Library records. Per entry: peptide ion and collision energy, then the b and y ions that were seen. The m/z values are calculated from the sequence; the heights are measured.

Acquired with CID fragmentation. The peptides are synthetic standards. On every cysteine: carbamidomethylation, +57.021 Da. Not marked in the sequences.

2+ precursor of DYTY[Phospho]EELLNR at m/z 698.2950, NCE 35
[279.098,100](b2) [289.162,330](y2)
[380.145,90](b3) [402.246,629](y3)
[515.330,330](y4) [559.250,999](y8^2+)
[623.175,110](b4) [640.782,100](y9^2+)
[644.373,230](y5) [752.217,90](b5)
[773.415,350](y6) [881.260,210](b6)
[994.344,519](b7) [1016.445,380](y7)
[1107.428,430](b8) [1117.493,370](y8)
[1221.471,150](b9)

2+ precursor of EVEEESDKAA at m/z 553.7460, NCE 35
[161.092,30](y2) [229.118,50](b2)
[289.187,70](y3) [358.161,30](b3)
[375.169,20](y7^2+) [404.214,90](y4)
[439.691,80](y8^2+) [473.704,160](b8^2+)
[487.203,50](b4) [489.225,20](y9^2+)
[491.246,420](y5) [509.222,999](b9^2+)
[616.246,50](b5) [620.289,250](y6)
[703.278,20](b6) [749.331,260](y7)
[818.305,60](b7) [878.374,290](y8)
[946.400,330](b8) [1017.437,90](b9)

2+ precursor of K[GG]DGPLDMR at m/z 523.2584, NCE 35
[175.119,150](y1) [306.159,999](y2)
[313.169,10](b5^2+) [358.172,200](b2)
[402.189,480](y7^2+) [415.194,60](b3)
[421.186,130](y3) [436.203,10](b7^2+)
[534.270,10](y4) [625.330,70](b5)
[631.323,110](y5) [688.345,549](y6)
[740.357,599](b6) [803.372,230](y7)
[871.398,70](b7)

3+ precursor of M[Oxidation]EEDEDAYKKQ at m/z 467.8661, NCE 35
[147.076,125](y1) [277.085,125](b2)
[283.668,125](y4^2+) [319.187,687](y5^2+)
[376.701,312](y6^2+) [403.266,125](y3)
[406.128,125](b3) [441.222,562](y7^2+)
[498.735,562](y8^2+) [521.155,125](b4)
[563.257,812](y9^2+) [564.214,749](b9^2+)
[566.330,125](y4) [627.778,812](y10^2+)
[628.261,999](b10^2+) [637.367,187](y5)
[650.197,62](b5) [765.224,125](b6)

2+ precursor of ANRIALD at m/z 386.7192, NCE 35
[134.045,320](y1) [186.087,30](b2)
[247.129,430](y2) [263.658,30](b5^2+)
[318.166,70](y3) [320.200,410](b6^2+)
[342.188,110](b3) [431.250,70](y4)
[455.272,210](b4) [526.310,629](b5)
[587.351,60](y5) [639.394,999](b6)
[701.394,10](y6)

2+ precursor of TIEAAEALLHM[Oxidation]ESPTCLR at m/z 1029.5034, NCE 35
[415.219,27](b4) [448.234,54](y3)
[549.281,27](y4) [573.755,27](y9^2+)
[615.298,27](b6) [646.334,405](y5)
[686.336,108](b7) [686.839,54](y11^2+)
[722.358,81](y12^2+) [733.366,540](y6)
[755.366,54](b14^2+) [786.879,54](y13^2+)
[799.420,216](b8) [805.890,27](b15^2+)
[822.398,135](y14^2+) [857.916,216](y15^2+)
[862.409,297](y7) [885.906,27](b16^2+)
[912.504,162](b9) [922.438,243](y16^2+)
[942.448,27](b17^2+) [978.979,81](y17^2+)
[1009.444,486](y8) [1049.563,270](b10)
[1146.503,999](y9) [1196.598,324](b11)
[1259.587,567](y10) [1325.641,243](b12)
[1372.671,243](y11) [1412.673,297](b13)
[1443.708,189](y12) [1509.725,54](b14)
[1572.751,108](y13) [1643.788,54](y14)
[1883.888,108](b17)

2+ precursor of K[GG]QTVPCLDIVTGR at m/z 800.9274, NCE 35
[333.188,20](y3) [371.204,70](b2)
[432.257,30](y4) [472.251,30](b3)
[545.341,60](y5) [571.320,330](b4)
[660.367,30](y6) [773.452,20](y7)
[933.482,10](y8) [941.487,20](b7)
[1030.535,999](y9) [1056.514,30](b8)
[1129.603,80](y10) [1169.598,20](b9)
[1230.651,180](y11) [1268.667,30](b10)
[1369.714,10](b11)

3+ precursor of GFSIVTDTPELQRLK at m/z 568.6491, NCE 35
[205.097,65](b2) [292.129,54](b3)
[405.213,54](b4) [442.272,11](y7^2+)
[492.795,185](y8^2+) [504.282,54](b5)
[544.357,11](y4) [550.309,152](y9^2+)
[600.833,326](y10^2+) [605.329,22](b6)
[650.367,706](y11^2+) [706.909,141](y12^2+)
[720.356,22](b7) [722.875,22](b13^2+)
[750.425,999](y13^2+)

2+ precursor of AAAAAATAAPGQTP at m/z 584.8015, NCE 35
[214.119,20](b3) [217.118,110](y2)
[285.156,80](b4) [345.177,20](y3)
[356.193,100](b5) [402.198,20](y4)
[427.230,460](b6) [499.251,929](y5)
[528.278,340](b7) [570.288,699](y6)
[599.315,340](b8) [641.325,120](y7)
[670.352,999](b9) [742.373,420](y8)
[767.405,90](b10) [813.410,80](y9)
[824.426,10](b11) [884.447,60](y10)
[952.485,230](b12) [955.484,30](y11)
[1053.532,649](b13)